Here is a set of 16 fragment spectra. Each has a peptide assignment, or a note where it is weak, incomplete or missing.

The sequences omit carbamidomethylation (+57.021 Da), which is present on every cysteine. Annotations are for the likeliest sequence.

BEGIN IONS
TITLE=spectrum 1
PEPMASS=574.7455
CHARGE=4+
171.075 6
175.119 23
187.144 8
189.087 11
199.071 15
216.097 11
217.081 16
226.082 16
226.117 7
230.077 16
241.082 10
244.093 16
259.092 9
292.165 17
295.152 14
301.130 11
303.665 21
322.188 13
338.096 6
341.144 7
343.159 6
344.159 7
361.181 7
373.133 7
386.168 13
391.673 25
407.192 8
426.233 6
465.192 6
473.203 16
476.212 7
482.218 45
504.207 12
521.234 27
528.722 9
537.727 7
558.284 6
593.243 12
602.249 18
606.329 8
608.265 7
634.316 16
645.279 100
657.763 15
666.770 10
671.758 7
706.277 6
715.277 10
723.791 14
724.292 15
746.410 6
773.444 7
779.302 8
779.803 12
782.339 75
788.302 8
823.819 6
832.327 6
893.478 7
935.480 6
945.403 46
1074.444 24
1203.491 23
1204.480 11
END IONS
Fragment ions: y1 +R 175.119, y2 +F 322.188, y3 +C 482.218, y4 +Y 645.279, y5 +H 782.339, y5²⁺ 391.673, y6 +Y 945.403, y6²⁺ 473.203, y7 +E 1074.444, y7²⁺ 537.727, y8 +E 1203.491, y8²⁺ 602.249, y9²⁺ +E 666.770, y10²⁺ +N 723.791, y11²⁺ +E 788.302, b2 +YK 292.165, b3 +N(deam) 407.192, b4 +N 521.234, b5 +I 634.316, b6²⁺ +S 361.181, y3-NH3 465.192, y7-H2O²⁺ 528.722, y8-H2O²⁺ 593.243, y9-H2O²⁺ 657.763, y10-NH3²⁺ 715.277, y11-H2O²⁺ 779.302, y11-NH3²⁺ 779.803, b4-NH3 504.207, a5 606.329, internal SE-CO 189.087, internal SE-H2O 199.071, internal EN-CO 216.097, internal SE 217.081, internal EN-H2O 226.082, internal N(deam)N 230.077, internal EE-H2O 241.082, internal EN 244.093, internal EE 259.092, internal YH 301.130, internal N(deam)NI 343.159, internal ENE 373.133, y10²⁺ M+1 724.292, y8 M+1 1204.480
Peptide call: YKN(deam)NISENEEEYHYCFR
Confidence: favoured
Close rivals: YKNN(deam)ISENEEEYHYCFR - outside chance
Localization is not certain.

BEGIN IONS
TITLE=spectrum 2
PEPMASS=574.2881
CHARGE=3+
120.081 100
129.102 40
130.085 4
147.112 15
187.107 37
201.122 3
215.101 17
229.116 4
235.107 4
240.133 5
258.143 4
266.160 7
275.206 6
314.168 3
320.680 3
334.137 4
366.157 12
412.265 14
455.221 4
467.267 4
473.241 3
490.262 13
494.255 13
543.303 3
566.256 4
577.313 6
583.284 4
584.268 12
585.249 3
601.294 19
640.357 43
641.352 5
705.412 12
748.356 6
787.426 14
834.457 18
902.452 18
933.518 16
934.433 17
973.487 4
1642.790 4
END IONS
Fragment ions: y1 +K 147.112, y2 +K 275.206, y3 +H 412.265, y4 +M 543.303, y5 +P 640.357, y5²⁺ 320.680, y6 +F 787.426, y7 +D 902.452, y8 +A 973.487, b2 +KQ(deam) 258.143, b4 +NT 473.241, b5 +Q 601.294, b6 +F 748.356, b8 +AD 934.433, y1-H2O 129.102, y1-NH3 130.085, b2-H2O 240.133, b4-H2O 455.221, b5-H2O 583.284, b5-NH3 584.268, internal HK 266.160, internal FAD 334.137, internal PMH 366.157, internal PMHK 494.255, F immonium 120.081, y5 M+1 641.352
Peptide call: KQ(deam)NTQFADFPMHKK
Confidence: favoured
Close rivals: KQN(deam)TQFADFPMHKK - outside chance
Localization is not certain.

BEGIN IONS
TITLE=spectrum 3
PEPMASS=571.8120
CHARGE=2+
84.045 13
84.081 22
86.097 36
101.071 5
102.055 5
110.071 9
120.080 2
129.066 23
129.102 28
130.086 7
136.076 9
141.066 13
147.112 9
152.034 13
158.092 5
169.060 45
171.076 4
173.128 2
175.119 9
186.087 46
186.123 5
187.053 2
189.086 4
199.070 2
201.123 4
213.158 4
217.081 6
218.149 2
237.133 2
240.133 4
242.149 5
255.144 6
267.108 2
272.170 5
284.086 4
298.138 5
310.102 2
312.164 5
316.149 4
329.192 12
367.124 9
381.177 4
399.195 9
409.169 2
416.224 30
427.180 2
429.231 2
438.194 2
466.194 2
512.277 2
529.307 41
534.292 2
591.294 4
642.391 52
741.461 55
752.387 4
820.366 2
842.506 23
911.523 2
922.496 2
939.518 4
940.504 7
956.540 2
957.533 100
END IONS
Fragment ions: y1 +R 175.119, y2 +P 272.170, y3 +G 329.192, y4 +S 416.224, y5 +L 529.307, y6 +L 642.391, y7 +V 741.461, y8 +T 842.506, y9 +N(deam) 957.533, b2 +GQ 186.087, y2-NH3 255.144, y3-NH3 312.164, y4-NH3 399.195, y5-NH3 512.277, y9-H2O 939.518, y9-NH3 940.504, y10-H2O²⁺ 534.292, b2-NH3 169.060, b3-NH3 284.086, a2 158.092, internal TV-CO 173.128, internal N(deam)T-CO 189.086, internal N(deam)T-H2O 199.070, internal TV 201.123, internal VL 213.158, internal N(deam)T 217.081, internal N(deam)TV-H2O 298.138, internal N(deam)TV 316.149, internal N(deam)TVL 429.231, Q-NH3 immonium 84.045, L/I immonium 86.097, Q immonium 101.071
Peptide call: GQN(deam)TVLLSGPR
Confidence: secure

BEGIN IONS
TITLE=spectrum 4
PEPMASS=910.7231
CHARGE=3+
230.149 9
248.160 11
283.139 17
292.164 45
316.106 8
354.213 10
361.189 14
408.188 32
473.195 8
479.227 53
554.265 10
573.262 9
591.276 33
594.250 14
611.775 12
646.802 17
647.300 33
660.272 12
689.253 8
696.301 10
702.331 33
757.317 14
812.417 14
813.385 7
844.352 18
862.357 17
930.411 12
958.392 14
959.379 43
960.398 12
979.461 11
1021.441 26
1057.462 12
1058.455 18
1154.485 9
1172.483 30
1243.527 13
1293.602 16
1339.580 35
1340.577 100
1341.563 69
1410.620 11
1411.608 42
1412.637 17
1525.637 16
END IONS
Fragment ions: y2 +TK 248.160, y3 +C 408.188, y4 +A 479.227, y5 +D 594.250, y6 +Y 757.317, y7 +S 844.352, y8 +N 958.392, y9 +V 1057.462, y10 +N(deam) 1172.483, y11 +A 1243.527, y12 +P 1340.577, y13 +A 1411.608, y14 +N 1525.637, y19²⁺ 1021.441, b2 +KY 292.164, b5 +S(ph)TE 689.253, b11²⁺ 660.272, y2-H2O 230.149, y10-H2O 1154.485, b3-H3PO4 361.189, b5-H3PO4 591.276, b9-H3PO4 979.461, b10-H3PO4²⁺ 554.265, b12-H3PO4²⁺ 646.802, internal NAP 283.139, y12 M+1 1341.563
Peptide call: KYS(ph)TEPGPHQNAPAN(deam)VNSYDACTK
Confidence: uncertain
Close rivals: KYS(ph)TEPGPHQNAPANVN(deam)SYDACTK - uncertain; KYST(ph)EPGPHQNAPANVN(deam)SYDACTK - outside chance; KYS(ph)TEPGPHQN(deam)APANVNSYDACTK - outside chance
Localization is not certain.

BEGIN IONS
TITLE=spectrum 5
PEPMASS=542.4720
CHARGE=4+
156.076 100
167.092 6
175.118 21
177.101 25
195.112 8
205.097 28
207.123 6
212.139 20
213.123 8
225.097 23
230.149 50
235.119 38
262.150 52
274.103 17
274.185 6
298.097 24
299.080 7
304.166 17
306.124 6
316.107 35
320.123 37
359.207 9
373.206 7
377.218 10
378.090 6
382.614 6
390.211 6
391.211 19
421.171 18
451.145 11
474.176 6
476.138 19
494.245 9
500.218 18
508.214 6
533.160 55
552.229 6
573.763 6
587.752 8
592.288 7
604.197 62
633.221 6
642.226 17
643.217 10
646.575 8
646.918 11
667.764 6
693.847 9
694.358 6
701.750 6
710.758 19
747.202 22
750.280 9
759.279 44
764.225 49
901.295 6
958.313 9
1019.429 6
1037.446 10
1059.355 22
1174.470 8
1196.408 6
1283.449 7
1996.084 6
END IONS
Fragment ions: y1 +H 156.076, y2 +C 316.107, y3 +C 476.138, y4 +G 533.160, y5 +A 604.197, y6 +C 764.225, y6²⁺ 382.614, y7 +H 901.295, y7²⁺ 451.145, y8 +G 958.313, y9 +T 1059.355, y10 +H 1196.408, y11 +S 1283.449, y11²⁺ 642.226, y12²⁺ +H 710.758, y12³⁺ 474.176, y13²⁺ +P 759.279, y17³⁺ 646.575, b2 +TK 230.149, b3 +F 377.218, y2-H2O 298.097, y11-H2O²⁺ 633.221, y12-H2O²⁺ 701.750, y13-H2O²⁺ 750.280, b2-H2O 212.139, b2-NH3 213.123, b3-H2O 359.207, internal FG-CO 177.101, internal FG 205.097, internal PH-CO 207.123, internal HS 225.097, internal PH 235.119, internal GDT 274.103, internal FGD 320.123, internal GCC 378.090, internal FGDT 421.171, y17³⁺ M+1 646.918
Peptide call: TKFGDTPHSHTGHCAGCCH
Confidence: secure

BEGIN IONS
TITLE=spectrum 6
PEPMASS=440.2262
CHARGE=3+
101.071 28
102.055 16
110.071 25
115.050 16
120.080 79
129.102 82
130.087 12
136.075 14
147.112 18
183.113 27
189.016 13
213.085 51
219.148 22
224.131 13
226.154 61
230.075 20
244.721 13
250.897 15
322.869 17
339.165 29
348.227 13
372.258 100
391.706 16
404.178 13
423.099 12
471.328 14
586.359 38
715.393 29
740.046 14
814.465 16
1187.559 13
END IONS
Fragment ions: y1 +K 147.112, y3 +PK 372.258, y4 +V 471.328, y5 +D 586.359, y6 +E 715.393, y7 +V 814.465, b2 +NN(deam) 230.075, y1-H2O 129.102, y1-NH3 130.087, Q immonium 101.071, E immonium 102.055, F immonium 120.080
Peptide call: NN(deam)QFVEDVPKK
Confidence: favoured
Close rivals: N(deam)NQFVEDVPKK - outside chance
Localization is not certain.

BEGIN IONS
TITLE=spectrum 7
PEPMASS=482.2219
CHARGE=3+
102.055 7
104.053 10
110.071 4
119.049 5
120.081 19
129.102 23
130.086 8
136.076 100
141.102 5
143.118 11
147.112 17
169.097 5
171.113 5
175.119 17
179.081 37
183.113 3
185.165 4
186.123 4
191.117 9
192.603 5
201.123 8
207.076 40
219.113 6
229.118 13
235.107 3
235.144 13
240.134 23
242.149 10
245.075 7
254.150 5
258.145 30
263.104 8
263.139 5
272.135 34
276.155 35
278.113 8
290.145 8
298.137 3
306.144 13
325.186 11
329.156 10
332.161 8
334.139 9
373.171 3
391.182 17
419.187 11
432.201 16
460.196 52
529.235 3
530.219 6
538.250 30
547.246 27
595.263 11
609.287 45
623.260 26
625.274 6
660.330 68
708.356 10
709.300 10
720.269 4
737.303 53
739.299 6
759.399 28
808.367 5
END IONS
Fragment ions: y1 +K 147.112, y2 +E 276.155, y3 +D 391.182, y4 +F 538.250, y5 +A 609.287, y6 +V 708.356, b2 +RN(deam) 272.135, b3 +G 329.156, b4 +M 460.196, b5 +Y 623.260, b6 +N 737.303, y1-H2O 129.102, y1-NH3 130.086, y2-H2O 258.145, y3-H2O 373.171, b6-NH3 720.269, a4 432.201, a5 595.263, a6 709.300, internal VA-CO 143.118, internal VA 171.113, internal AF-CO 191.117, internal AF 219.113, internal FD-CO 235.107, internal DE 245.075, internal FD 263.104, internal YN 278.113, internal AFD 334.139, E immonium 102.055, M immonium 104.053, F immonium 120.081, Y immonium 136.076
Peptide call: RN(deam)GMYNVAFDEK
Confidence: secure

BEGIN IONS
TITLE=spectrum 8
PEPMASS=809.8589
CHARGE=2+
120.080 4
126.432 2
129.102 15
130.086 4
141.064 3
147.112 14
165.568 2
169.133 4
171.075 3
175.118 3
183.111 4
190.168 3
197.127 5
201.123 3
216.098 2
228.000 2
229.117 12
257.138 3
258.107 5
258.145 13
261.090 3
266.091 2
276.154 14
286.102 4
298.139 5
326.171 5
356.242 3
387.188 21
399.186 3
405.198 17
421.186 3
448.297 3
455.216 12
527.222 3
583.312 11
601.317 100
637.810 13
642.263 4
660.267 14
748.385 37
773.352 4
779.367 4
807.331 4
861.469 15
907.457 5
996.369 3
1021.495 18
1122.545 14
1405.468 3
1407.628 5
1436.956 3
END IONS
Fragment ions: y1 +K 147.112, y2 +E 276.154, y3 +E 405.198, y5 +PV 601.317, y6 +F 748.385, y7 +L 861.469, y8 +C 1021.495, y9 +T 1122.545, b2 +LD 229.117, y1-H2O 129.102, y1-NH3 130.086, y2-H2O 258.145, y3-H2O 387.188, y5-H2O 583.312, y12-H3PO4 1407.628, b3-H3PO4 298.139, b4-H3PO4 399.186, b6-H3PO4 660.267, b7-H3PO4 773.352, a2 201.123, internal PV-CO 169.133, internal PV 197.127, internal PVE 326.171, internal CLF 421.186, internal PVEE 455.216, F immonium 120.080
Peptide call: LDS(ph)TTCLFPVEEK
Confidence: probable
Close rivals: LDST(ph)TCLFPVEEK - outside chance
Localization is not certain.

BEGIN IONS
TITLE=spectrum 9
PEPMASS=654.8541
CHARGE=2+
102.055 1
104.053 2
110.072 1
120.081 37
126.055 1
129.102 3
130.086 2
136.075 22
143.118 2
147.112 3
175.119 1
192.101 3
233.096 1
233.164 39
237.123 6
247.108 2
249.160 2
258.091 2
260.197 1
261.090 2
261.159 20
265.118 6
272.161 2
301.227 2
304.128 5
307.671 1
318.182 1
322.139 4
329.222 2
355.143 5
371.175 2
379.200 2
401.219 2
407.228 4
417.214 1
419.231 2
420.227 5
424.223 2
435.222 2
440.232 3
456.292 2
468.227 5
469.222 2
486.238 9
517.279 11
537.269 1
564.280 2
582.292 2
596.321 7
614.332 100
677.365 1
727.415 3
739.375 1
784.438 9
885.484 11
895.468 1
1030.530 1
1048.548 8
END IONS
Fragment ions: y1 +K 147.112, y2 +L 260.197, y3 +C 420.227, y4 +P 517.279, y5 +P 614.332, y5²⁺ 307.671, y6 +I 727.415, y7 +G 784.438, y8 +T 885.484, y9 +Y 1048.548, b2 +FL 261.159, b3 +Y 424.223, b5 +TG 582.292, y1-H2O 129.102, y1-NH3 130.086, y9-H2O 1030.530, b5-H2O 564.280, b6-H2O 677.365, a2 233.164, internal YT-CO 237.123, internal YT-H2O 247.108, internal PC 258.091, internal YT 265.118, internal TGI 272.161, internal YTG-H2O 304.128, internal YTG 322.139, internal PPC 355.143, internal PCL 371.175, internal LYTG 435.222, internal IPPC 468.227, F immonium 120.081, Y immonium 136.075, internal IPPC M+1 469.222
Peptide call: FLYTGIPPCLK
Confidence: secure

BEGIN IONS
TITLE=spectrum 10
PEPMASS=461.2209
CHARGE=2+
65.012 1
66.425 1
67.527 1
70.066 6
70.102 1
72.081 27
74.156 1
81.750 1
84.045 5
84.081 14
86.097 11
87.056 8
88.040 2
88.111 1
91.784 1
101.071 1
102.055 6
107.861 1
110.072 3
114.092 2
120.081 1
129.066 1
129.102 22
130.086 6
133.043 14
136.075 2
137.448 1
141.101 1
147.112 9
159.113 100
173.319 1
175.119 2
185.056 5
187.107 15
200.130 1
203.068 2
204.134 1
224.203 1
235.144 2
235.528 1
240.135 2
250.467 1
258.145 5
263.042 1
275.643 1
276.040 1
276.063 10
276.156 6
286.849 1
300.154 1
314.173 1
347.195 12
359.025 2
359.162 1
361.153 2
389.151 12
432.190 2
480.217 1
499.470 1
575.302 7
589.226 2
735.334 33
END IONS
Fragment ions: y1 +K 147.112, y2 +E 276.156, y3 +A 347.195, y5 +DL 575.302, y6 +C 735.334, b2 +SV 187.107, y1-H2O 129.102, y1-NH3 130.086, y2-H2O 258.145, y6-H2O²⁺ 359.162, a2 159.113, internal CD 276.063, internal DLA 300.154, internal LAE 314.173, internal CDL 389.151, V immonium 72.081, E-H2O immonium 84.045, K-NH3 immonium 84.081, L/I immonium 86.097, D immonium 88.040, E immonium 102.055, C(cam) immonium 133.043
Peptide call: SVCDLAEK
Confidence: secure

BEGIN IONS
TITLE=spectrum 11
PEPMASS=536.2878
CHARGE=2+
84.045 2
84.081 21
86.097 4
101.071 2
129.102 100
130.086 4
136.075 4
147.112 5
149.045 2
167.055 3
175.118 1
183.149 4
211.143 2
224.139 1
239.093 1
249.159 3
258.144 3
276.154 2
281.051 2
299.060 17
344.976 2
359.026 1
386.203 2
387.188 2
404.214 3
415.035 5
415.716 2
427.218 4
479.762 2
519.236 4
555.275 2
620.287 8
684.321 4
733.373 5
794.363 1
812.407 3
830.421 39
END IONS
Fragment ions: y1 +K 147.112, y2 +E 276.154, y3 +Q 404.214, y4 +D 519.236, y5 +T 620.287, y6 +L 733.373, y7 +P 830.421, y7²⁺ 415.716, y8²⁺ +K 479.762, y1-H2O 129.102, y1-NH3 130.086, y2-H2O 258.144, y3-H2O 386.203, y3-NH3 387.188, y7-H2O 812.407, b2-H2O 224.139, internal PLTD 427.218, internal PLTDQ 555.275, internal PLTDQE 684.321, E-H2O immonium 84.045, K-NH3 immonium 84.081, L/I immonium 86.097, Q immonium 101.071
Peptide call: (ac)-AKPLTDQEK
Confidence: favoured
Close rivals: AK(ac)PLTDQEK - outside chance
Localization is not certain.

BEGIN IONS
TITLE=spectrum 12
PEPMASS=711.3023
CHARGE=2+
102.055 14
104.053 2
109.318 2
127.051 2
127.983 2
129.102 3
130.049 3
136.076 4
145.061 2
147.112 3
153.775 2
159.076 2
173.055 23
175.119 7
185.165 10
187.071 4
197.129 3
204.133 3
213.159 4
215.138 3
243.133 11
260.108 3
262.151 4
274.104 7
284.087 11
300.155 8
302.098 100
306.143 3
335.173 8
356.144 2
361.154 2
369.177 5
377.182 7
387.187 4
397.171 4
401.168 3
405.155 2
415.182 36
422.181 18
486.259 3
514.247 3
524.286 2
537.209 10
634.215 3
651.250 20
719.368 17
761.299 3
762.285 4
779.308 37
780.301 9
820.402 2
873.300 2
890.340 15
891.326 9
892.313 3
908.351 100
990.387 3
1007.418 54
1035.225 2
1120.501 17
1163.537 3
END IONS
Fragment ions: y1 +R 175.119, y2 +S 262.151, y3 +C 422.181, y4 +D 537.209, y5 +N 651.250, y6 +Q 779.308, y7 +E 908.351, y8 +V 1007.418, y9 +L 1120.501, b2 +DG 173.055, b3 +E 302.098, b4 +L 415.182, b5 +V 514.247, y3-NH3 405.155, y6-H2O 761.299, y6-NH3 762.285, y7-H2O 890.340, y7-NH3 891.326, y8-NH3 990.387, b3-H2O 284.087, b4-H2O 397.171, a2 145.061, a3 274.104, a4 387.187, a5 486.259, internal GE-CO 159.076, internal LV-CO 185.165, internal GE 187.071, internal LV 213.159, internal EL-CO 215.138, internal EL 243.133, internal GEL 300.155, E immonium 102.055, y6 M+1 780.301
Peptide call: DGELVEQNDCSR
Confidence: secure

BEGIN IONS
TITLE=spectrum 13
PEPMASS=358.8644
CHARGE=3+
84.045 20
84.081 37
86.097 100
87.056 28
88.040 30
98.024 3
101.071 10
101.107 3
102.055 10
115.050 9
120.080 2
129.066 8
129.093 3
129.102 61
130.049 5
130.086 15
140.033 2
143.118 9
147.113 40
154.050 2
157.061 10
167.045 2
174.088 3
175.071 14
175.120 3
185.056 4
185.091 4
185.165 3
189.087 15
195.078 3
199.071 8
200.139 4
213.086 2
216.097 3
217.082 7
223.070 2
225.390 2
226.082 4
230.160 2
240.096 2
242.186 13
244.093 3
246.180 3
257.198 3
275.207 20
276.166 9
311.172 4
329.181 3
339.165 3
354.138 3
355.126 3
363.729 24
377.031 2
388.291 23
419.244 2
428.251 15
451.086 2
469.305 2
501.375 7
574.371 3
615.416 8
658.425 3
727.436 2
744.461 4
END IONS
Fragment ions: y1 +K 147.113, y2 +K 275.207, y3 +L 388.291, y4 +I 501.375, y5 +N 615.416, y6 +Q(deam) 744.461, y1-H2O 129.102, y1-NH3 130.086, y2-H2O 257.198, y6-NH3 727.436, y7-H2O²⁺ 428.251, b2-NH3 185.056, a1 87.056, a2 174.088, internal SE-CO 189.087, internal SE-H2O 199.071, internal Q(deam)N-CO 216.097, internal SE 217.082, internal LK 242.186, internal Q(deam)N 244.093, internal NILK 469.305, E-H2O immonium 84.045, K-NH3 immonium 84.081, L/I immonium 86.097, K immonium 101.107, E immonium 102.055
Peptide call: NSEQ(deam)NILKK
Confidence: probable
Close rivals: NSEQN(deam)ILKK - outside chance
Localization is not certain.

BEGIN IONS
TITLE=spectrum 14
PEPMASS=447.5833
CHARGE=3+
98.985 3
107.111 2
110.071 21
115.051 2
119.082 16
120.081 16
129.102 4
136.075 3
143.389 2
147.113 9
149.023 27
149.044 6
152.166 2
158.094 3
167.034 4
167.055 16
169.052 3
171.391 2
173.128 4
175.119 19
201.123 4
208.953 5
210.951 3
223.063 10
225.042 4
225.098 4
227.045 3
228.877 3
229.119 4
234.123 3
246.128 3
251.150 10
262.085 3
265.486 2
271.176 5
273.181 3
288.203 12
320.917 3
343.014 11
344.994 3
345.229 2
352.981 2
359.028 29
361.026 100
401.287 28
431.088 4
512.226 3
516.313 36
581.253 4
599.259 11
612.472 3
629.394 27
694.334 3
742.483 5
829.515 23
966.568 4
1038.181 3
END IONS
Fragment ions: y1 +R 175.119, y2 +L 288.203, y3 +I 401.287, y4 +D 516.313, y5 +L 629.394, y6 +I 742.483, y7 +S 829.515, y8 +H 966.568, b2 +TC 262.085, b4 +LH 512.226, b5 +S 599.259, y1-NH3 158.094, y2-NH3 271.176, b5-H2O 581.253, b6-H2O 694.334, H immonium 110.071
Peptide call: TCLHSILDILR
Confidence: secure

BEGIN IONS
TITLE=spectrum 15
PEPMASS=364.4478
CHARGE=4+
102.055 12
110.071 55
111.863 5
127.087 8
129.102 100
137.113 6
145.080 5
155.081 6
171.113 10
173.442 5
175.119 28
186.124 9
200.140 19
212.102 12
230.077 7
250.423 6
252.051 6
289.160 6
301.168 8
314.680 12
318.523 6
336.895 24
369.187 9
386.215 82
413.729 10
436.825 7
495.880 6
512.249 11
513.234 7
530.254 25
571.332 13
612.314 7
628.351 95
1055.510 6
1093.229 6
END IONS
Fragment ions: y1 +R 175.119, y2 +N 289.160, y3 +P 386.215, y5 +GK 571.332, y6 +G 628.351, y6²⁺ 314.680, y8²⁺ +TP 413.729, b2 +AK 200.140, b5 +N(deam)NT 530.254, y3-NH3 369.187, b5-H2O 512.249, b5-NH3 513.234, internal PG-CO 127.087, internal PG 155.081, internal GK 186.124, internal PN 212.102, internal N(deam)N 230.077
Peptide call: AKN(deam)NTVTPGGKPNR
Confidence: uncertain
Close rivals: AKNN(deam)TVTPGGKPNR - uncertain
Localization is not certain.

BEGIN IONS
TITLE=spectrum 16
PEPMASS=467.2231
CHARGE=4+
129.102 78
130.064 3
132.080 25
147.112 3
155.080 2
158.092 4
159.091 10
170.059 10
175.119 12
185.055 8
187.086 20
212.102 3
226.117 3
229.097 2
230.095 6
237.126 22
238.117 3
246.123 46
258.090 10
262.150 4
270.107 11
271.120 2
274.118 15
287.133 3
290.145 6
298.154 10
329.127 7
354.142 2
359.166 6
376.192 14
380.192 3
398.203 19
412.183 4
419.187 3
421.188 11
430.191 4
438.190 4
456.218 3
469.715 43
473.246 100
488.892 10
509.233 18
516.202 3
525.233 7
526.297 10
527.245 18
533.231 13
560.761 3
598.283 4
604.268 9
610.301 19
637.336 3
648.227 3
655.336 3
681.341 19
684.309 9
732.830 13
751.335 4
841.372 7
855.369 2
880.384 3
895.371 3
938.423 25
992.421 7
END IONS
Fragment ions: y1 +R 175.119, y2 +S 262.150, y3 +N 376.192, y4 +P 473.246, y4²⁺ 237.126, y5 +H 610.301, y6 +A 681.341, y7 +C 841.372, y7²⁺ 421.188, y8 +P 938.423, y8²⁺ 469.715, y10²⁺ +KE 598.283, y12²⁺ +GD 684.309, y13²⁺ +P 732.830, y13³⁺ 488.892, b2 +SW 274.118, y1-NH3 158.092, y3-NH3 359.166, y4-NH3 456.218, y7-H2O²⁺ 412.183, y9-H2O²⁺ 525.233, a2 246.123, internal PG 155.080, internal PN 212.102, internal PC-CO 230.095, internal PC 258.090, internal PGD 270.107, internal PCA 329.127, internal KPGD 398.203, internal GDKE 430.191, internal PGDKE 527.245, W immonium 159.091
Peptide call: SWKPGDKEPCAHPNSR
Confidence: secure

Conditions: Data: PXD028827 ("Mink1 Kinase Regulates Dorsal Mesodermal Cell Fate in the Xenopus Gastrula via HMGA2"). The sample was prepared from Xenopus tropicalis. Spectra were acquired on LTQ Orbitrap Elite.